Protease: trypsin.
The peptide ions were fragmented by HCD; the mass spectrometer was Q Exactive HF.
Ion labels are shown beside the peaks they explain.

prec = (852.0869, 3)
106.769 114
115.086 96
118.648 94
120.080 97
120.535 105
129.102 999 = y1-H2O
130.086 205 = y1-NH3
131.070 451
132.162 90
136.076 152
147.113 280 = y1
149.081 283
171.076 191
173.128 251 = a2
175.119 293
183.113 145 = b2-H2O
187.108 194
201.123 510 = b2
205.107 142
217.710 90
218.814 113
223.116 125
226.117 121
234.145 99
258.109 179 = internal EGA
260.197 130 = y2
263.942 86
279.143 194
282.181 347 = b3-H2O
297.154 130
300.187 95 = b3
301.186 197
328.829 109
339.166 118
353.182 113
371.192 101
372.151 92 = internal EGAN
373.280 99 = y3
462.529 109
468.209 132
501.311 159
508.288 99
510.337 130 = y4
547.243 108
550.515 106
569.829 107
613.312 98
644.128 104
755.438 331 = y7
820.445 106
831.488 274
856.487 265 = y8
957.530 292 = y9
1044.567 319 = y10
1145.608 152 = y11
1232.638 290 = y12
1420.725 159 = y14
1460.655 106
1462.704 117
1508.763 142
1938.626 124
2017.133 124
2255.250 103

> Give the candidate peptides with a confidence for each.
* ISVSTEGANTSSSTSTSTTGTSHLIK (0.99)